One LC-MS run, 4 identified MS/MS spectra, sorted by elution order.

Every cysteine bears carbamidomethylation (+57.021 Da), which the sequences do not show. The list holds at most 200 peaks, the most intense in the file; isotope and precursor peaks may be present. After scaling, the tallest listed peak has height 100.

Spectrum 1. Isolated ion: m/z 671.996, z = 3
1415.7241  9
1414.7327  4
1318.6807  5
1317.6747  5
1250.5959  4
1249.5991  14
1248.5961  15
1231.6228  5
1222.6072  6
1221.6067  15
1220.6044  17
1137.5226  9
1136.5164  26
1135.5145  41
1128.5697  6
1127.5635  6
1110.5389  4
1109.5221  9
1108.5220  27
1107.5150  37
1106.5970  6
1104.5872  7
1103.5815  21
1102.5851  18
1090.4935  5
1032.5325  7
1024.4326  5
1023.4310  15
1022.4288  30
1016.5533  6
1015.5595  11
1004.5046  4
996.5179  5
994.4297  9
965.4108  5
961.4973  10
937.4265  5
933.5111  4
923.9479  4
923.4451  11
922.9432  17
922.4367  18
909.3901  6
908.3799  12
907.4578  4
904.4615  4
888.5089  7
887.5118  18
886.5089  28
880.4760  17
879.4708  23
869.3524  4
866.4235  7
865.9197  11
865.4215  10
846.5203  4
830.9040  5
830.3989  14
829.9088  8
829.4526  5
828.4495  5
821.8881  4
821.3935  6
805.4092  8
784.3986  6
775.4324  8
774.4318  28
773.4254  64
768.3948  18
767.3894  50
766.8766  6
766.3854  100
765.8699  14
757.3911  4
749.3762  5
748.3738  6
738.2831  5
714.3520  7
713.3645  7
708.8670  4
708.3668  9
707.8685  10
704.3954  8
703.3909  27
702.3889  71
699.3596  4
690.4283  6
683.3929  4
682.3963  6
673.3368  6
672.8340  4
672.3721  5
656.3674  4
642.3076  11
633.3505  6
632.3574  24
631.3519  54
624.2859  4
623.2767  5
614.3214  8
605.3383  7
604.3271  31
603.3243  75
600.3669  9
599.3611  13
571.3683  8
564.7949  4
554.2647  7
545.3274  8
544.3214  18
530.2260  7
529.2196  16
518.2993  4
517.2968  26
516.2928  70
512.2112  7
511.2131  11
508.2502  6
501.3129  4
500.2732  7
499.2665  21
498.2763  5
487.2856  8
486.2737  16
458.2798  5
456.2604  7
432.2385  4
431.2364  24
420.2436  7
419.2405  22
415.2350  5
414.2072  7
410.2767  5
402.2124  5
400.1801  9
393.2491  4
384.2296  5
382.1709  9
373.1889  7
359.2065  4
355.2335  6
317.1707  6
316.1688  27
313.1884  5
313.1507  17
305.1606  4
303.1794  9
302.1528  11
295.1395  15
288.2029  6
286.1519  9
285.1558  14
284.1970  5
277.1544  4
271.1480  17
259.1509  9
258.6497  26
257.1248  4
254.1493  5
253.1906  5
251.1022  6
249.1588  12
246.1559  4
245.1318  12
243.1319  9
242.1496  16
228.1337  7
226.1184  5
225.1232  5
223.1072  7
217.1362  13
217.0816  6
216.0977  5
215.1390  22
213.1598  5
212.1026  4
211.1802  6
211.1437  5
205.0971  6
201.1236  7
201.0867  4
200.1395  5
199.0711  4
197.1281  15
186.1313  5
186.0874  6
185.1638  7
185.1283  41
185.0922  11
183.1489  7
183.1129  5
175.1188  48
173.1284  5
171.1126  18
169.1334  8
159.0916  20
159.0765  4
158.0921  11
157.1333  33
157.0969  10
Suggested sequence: GLNAQWTDGGLLYSPPFR plus a sodium ion in place of a proton (+21.982 Da), site not determined
Probability correct: 90%
Annotated peaks: y1-NH3 = 158.0921 | imm(W) = 159.0916 | b2 = 171.1126 | y1 = 175.1188 | int(GGL) = 228.1337 | y4^2+ = 258.6497 | y4^2+ M+1 = 259.1509 | int(GLL) = 284.1970 | b3 = 285.1558 | y2-NH3 = 305.1606 | y3-NH3 = 402.2124 | y3 = 419.2405 | y3 M+1 = 420.2436 | y7-H2O^2+ = 431.2364 | y4-NH3 = 499.2665 | y4-NH3 M+1 = 500.2732 | y4 = 516.2928 | y4 M+1 = 517.2968 | y4 M+2 = 518.2993 | y5 = 603.3243 | y5 M+1 = 604.3271 | y6-H2O = 748.3738 | y6-H2O M+1 = 749.3762 | y13^2+ = 765.8699 | y6 = 766.3854 | y6 M+1 = 767.3894 | y6 M+2 = 768.3948 | y14-NH3^2+ = 821.3935 | y14-NH3^2+ M+1 = 821.8881 | y15^2+ = 865.4215 | y15^2+ M+1 = 865.9197 | y15^2+ M+2 = 866.4235 | y7 = 879.4708 | y7 M+1 = 880.4760 | b8 = 908.3799 | b8 M+1 = 909.3901 | y16^2+ = 922.4367 | y16^2+ M+1 = 922.9432 | y16^2+ M+2 = 923.4451 | y16^2+ M+3 = 923.9479 | b9 = 965.4108 | a10 = 994.4297 | b10 = 1022.4288 | b10 M+1 = 1023.4310 | b10 M+2 = 1024.4326 | y10 = 1106.5970 | a11 = 1107.5150 | a11 M+1 = 1108.5220 | a11 M+2 = 1109.5221 | b11 = 1135.5145 | b11 M+1 = 1136.5164 | b11 M+2 = 1137.5226 | a12 = 1220.6044 | a12 M+1 = 1221.6067 | a12 M+2 = 1222.6072 | b12 = 1248.5961 | b12 M+1 = 1249.5991 | b12 M+2 = 1250.5959

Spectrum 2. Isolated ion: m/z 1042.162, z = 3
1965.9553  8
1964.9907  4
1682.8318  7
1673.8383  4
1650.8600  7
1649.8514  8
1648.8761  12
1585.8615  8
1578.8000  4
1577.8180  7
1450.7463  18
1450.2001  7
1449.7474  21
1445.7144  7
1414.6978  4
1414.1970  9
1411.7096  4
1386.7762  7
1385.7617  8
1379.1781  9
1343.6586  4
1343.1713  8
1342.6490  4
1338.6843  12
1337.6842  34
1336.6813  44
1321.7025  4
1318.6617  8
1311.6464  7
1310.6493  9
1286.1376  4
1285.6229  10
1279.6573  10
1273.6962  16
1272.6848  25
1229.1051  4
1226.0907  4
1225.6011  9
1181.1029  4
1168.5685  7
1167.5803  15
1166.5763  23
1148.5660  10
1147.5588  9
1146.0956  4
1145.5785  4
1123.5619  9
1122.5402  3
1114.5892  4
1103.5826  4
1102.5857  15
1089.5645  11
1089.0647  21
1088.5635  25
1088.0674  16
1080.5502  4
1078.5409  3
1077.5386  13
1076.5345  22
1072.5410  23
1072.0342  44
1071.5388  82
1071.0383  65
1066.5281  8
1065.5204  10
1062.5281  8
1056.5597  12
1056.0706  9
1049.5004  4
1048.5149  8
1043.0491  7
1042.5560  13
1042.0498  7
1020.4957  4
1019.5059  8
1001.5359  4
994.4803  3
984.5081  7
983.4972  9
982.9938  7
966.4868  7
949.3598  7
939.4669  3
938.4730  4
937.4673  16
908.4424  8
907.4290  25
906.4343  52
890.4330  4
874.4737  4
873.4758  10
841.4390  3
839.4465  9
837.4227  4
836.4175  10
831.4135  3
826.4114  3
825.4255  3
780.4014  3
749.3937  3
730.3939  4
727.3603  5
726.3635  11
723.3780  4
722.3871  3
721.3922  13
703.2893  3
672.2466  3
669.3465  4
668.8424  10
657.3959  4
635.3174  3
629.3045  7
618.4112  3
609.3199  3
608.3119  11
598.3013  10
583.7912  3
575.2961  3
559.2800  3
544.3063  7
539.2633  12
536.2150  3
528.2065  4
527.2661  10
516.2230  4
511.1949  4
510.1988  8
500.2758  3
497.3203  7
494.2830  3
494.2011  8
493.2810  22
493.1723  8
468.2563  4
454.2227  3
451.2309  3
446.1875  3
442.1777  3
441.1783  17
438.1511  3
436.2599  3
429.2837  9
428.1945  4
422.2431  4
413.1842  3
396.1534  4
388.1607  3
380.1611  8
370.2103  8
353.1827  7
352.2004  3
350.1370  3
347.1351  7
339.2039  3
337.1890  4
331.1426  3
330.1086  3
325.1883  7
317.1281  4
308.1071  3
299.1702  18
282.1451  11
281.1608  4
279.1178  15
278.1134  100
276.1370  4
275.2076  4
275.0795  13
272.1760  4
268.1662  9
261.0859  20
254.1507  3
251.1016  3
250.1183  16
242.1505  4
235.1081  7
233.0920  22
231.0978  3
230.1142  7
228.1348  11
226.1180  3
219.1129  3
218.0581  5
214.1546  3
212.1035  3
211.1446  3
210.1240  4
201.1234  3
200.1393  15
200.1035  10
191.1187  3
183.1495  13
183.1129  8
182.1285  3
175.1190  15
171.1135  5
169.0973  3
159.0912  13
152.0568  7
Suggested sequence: YNYSFCNPIGCVAQIGLTQTDIDAM[+15.9949]KK picked at isotope +1
Probability correct: 95%
Formula: C135H211N35O44S3
Annotated peaks: a2 = 250.1183 | b2-NH3 = 261.0859 | int(PIG) = 268.1662 | y2 = 275.2076 | b2 = 278.1134 | b2 M+1 = 279.1178 | int(VAQ) = 299.1702 | int(GCV) = 317.1281 | int(NPI) = 325.1883 | int(IGC) = 331.1426 | y6-H2O^2+ = 352.2004 | int(AQIG) = 370.2103 | a3 = 413.1842 | y3 = 422.2431 | int(PIGC) = 428.1945 | y4-CH4SO = 429.2837 | b3 = 441.1783 | b3 M+1 = 442.1777 | int(TQTD) = 446.1875 | y4 = 493.2810 | y4 M+1 = 494.2830 | b4-H2O = 510.1988 | int(PIGCV) = 527.2661 | b4 = 528.2065 | y5-CH4SO = 544.3063 | y10^2+ = 583.7912 | int(PIGCVA) = 598.3013 | y5 = 608.3119 | y5 M+1 = 609.3199 | y6-CH4SO = 657.3959 | y12^2+ = 668.8424 | y12^2+ M+1 = 669.3465 | y6 = 721.3922 | y14-H2O^2+ = 780.4014 | y7 = 836.4175 | y7 M+1 = 837.4227 | y8 = 937.4673 | y8 M+1 = 938.4730 | b7 = 949.3598 | y18^2+ = 982.9938 | y18^2+ M+1 = 983.4972 | precursor-CH4SO^3+ = 1020.4957 | y20-CH4SO^2+ = 1056.0706 | y9 = 1065.5204 | y9 M+1 = 1066.5281 | y20^2+ = 1088.0674 | y20^2+ M+1 = 1088.5635 | y20^2+ M+2 = 1089.0647 | y20^2+ M+3 = 1089.5645 | y10-H2O = 1148.5660 | y10 = 1166.5763 | y10 M+1 = 1167.5803 | y12-CH4SO = 1272.6848 | y12-CH4SO M+1 = 1273.6962 | y11 = 1279.6573 | y12-H2O = 1318.6617 | y12 = 1336.6813 | y12 M+1 = 1337.6842 | y12 M+2 = 1338.6843 | y13-CH4SO = 1385.7617 | y13-CH4SO M+1 = 1386.7762 | y13 = 1449.7474 | y13 M+1 = 1450.7463 | y14 = 1577.8180 | y15 = 1648.8761 | y18 = 1964.9907

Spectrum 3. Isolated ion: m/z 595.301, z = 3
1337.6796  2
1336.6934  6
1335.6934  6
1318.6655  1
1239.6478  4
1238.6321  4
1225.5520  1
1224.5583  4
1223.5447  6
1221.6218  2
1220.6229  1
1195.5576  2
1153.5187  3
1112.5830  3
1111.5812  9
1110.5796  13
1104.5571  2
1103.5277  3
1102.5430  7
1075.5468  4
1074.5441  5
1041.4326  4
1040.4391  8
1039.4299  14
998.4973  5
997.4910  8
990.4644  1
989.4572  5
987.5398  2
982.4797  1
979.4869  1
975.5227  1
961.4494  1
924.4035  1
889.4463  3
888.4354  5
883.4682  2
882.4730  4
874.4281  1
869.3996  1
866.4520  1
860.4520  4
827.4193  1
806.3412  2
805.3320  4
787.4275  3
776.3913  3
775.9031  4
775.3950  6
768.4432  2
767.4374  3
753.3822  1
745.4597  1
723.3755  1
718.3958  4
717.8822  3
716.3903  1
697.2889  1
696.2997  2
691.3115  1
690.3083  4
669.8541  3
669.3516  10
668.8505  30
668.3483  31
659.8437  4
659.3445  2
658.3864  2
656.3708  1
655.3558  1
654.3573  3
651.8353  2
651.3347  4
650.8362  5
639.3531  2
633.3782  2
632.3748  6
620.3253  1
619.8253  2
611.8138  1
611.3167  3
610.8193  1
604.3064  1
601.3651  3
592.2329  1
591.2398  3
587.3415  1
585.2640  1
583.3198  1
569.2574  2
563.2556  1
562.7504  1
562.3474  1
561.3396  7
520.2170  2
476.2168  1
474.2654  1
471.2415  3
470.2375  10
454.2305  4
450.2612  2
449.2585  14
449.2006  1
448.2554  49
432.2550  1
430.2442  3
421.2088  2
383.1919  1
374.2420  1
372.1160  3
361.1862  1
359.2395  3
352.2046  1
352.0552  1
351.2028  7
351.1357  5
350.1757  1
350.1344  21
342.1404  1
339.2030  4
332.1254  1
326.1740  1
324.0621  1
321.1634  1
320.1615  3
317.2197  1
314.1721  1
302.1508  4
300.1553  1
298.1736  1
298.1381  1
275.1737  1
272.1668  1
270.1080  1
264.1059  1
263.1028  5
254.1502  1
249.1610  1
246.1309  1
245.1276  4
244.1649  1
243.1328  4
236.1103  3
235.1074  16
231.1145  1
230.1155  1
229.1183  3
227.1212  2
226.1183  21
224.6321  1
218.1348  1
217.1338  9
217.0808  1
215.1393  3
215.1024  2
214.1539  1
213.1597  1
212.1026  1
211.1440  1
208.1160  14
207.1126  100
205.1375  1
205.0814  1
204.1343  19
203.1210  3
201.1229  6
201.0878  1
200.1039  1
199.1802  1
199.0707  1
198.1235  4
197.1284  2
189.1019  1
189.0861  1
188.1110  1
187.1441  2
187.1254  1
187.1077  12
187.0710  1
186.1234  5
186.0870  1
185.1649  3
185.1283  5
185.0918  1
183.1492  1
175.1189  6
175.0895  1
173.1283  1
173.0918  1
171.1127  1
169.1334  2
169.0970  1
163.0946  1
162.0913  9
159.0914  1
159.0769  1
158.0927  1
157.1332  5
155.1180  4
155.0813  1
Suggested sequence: SFDVPQIDDLAIPFGK with a sodium ion in place of a proton (+21.982 Da); the site is not settled
Probability correct: 90%
Annotated peaks: int(LA-CO) = 157.1332 | int(VP-CO) = 169.1334 | int(IP-CO) = 183.1492 | int(LA) = 185.1283 | y2-H2O = 186.1234 | y2-NH3 = 187.1077 | y2-H2O M+1 = 187.1254 | y2-NH3 M+1 = 188.1110 | int(VP) = 197.1284 | int(PQ-CO) = 198.1235 | int(ID-CO) = 201.1229 | y2 = 204.1343 | y2 M+1 = 205.1375 | a2 = 207.1126 | a2 M+1 = 208.1160 | int(IP) = 211.1440 | int(DV) = 215.1024 | int(PF-CO) = 217.1338 | int(PF-CO) M+1 = 218.1348 | y4^2+ = 224.6321 | int(PQ) = 226.1183 | int(PQ) M+1 = 227.1212 | int(ID) = 229.1183 | b2 = 235.1074 | b2 M+1 = 236.1103 | int(PF) = 245.1276 | int(PF) M+1 = 246.1309 | int(FD) = 263.1028 | int(FD) M+1 = 264.1059 | int(PFG) = 302.1508 | b3-H2O = 332.1254 | int(PQI) = 339.2030 | b3 = 350.1344 | b3 M+1 = 351.1357 | y3 = 351.2028 | y3 M+1 = 352.2046 | a4 = 421.2088 | y4-H2O = 430.2442 | y4 = 448.2554 | b4 = 449.2006 | y4 M+1 = 449.2585 | y4 M+2 = 450.2612 | int(PQID) = 454.2305 | y5 = 561.3396 | y5 M+1 = 562.3474 | int(PQIDD[+21.9819]) = 591.2398 | y11-H2O^2+ = 610.8193 | y11^2+ = 619.8253 | y11^2+ M+1 = 620.3253 | y6 = 632.3748 | y6 M+1 = 633.3782 | y12-H2O^2+ = 659.3445 | y12-H2O^2+ M+1 = 659.8437 | y12^2+ = 668.3483 | y12^2+ M+1 = 668.8505 | y12^2+ M+2 = 669.3516 | y12^2+ M+3 = 669.8541 | y13^2+ = 717.8822 | y7 = 745.4597 | y14^2+ = 775.3950 | y14^2+ M+1 = 775.9031 | y8 = 882.4730 | y9-H2O = 979.4869 | y9 = 997.4910 | y9 M+1 = 998.4973 | b9 = 1039.4299 | b9 M+1 = 1040.4391 | y10 = 1110.5796 | y10 M+1 = 1111.5812 | y10 M+2 = 1112.5830 | a11 = 1195.5576 | y11-H2O = 1220.6229 | y11-NH3 = 1221.6218 | b11 = 1223.5447 | b11 M+1 = 1224.5583 | b11 M+2 = 1225.5520 | y11 = 1238.6321 | y12-NH3 = 1318.6655 | y12 = 1335.6934 | y12 M+1 = 1336.6934

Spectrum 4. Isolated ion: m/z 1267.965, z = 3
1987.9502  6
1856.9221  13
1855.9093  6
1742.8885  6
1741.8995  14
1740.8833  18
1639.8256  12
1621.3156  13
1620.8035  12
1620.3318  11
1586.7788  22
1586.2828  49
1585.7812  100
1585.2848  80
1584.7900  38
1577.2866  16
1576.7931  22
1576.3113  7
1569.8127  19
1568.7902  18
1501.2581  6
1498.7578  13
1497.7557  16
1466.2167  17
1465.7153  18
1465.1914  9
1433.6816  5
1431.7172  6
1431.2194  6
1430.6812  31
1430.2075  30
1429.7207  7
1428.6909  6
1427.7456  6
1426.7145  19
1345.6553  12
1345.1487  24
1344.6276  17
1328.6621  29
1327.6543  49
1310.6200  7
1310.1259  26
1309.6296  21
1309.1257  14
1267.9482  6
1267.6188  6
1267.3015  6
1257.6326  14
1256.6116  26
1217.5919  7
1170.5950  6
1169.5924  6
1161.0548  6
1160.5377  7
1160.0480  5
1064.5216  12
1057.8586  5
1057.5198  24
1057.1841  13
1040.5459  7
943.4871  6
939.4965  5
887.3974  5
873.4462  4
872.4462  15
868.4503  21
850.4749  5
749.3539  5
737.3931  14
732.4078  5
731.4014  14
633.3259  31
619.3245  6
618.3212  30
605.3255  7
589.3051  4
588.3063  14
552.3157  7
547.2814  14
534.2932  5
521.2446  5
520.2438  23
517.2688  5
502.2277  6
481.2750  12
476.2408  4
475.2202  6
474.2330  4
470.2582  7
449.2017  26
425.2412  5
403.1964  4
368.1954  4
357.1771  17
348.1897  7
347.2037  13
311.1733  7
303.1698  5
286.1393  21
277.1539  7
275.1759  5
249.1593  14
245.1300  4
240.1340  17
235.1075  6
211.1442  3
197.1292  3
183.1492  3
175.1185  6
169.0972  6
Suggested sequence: YLGDLAPAAAGLAGQLSSSAMDTAAAVASETAHLAAETAR picked at isotope +1
Probability correct: 98%
Formula: C161H262N46O58S
Annotated peaks: int(AP) = 169.0972 | y1 = 175.1185 | int(APA) = 240.1340 | a2 = 249.1593 | b2 = 277.1539 | int(LGD) = 286.1393 | y3 = 347.2037 | int(GDLA) = 357.1771 | b4 = 449.2017 | y9^2+ = 470.2582 | y4 = 476.2408 | int(PAAAGL) = 481.2750 | y5 = 547.2814 | a6 = 605.3255 | y6 = 618.3212 | y6 M+1 = 619.3245 | b6 = 633.3259 | y7 = 731.4014 | y7 M+1 = 732.4078 | y8 = 868.4503 | b9 = 872.4462 | b9 M+1 = 873.4462 | y9 = 939.4965 | b10 = 943.4871 | y10 = 1040.5459 | y22-NH3^2+ = 1064.5216 | y24^2+ = 1160.0480 | y11 = 1169.5924 | y11 M+1 = 1170.5950 | y12 = 1256.6116 | precursor^3+ = 1267.6188 | precursor^3+ M+1 = 1267.9482 | y27^2+ = 1309.1257 | y27^2+ M+1 = 1309.6296 | y27^2+ M+2 = 1310.1259 | y27^2+ M+3 = 1310.6200 | y13 = 1327.6543 | y13 M+1 = 1328.6621 | y28^2+ = 1344.6276 | y14 = 1426.7145 | y30^2+ = 1429.7207 | y31^2+ = 1465.1914 | y15 = 1497.7557 | y15 M+1 = 1498.7578 | y16 = 1568.7902 | b17 = 1569.8127 | y34^2+ = 1584.7900 | y34^2+ M+1 = 1585.2848 | y34^2+ M+2 = 1585.7812 | y34^2+ M+3 = 1586.2828 | y35^2+ = 1620.3318 | y17 = 1639.8256 | y18 = 1740.8833 | y18 M+1 = 1741.8995 | y18 M+2 = 1742.8885 | y19 = 1855.9093 | y19 M+1 = 1856.9221

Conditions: Species listed for the study: Alteromonas macleodii and Ruegeria pomeroyi DSS-3. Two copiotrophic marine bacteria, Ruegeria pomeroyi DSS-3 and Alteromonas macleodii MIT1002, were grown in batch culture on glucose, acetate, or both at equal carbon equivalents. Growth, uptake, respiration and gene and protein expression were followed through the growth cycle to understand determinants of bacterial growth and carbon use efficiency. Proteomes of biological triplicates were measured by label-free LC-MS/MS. Experimental condition: strain: DSS-3; material: cells; medium: glucose + acetate. Proteolytic enzyme: trypsin. Source instrument: Orbitrap Fusion.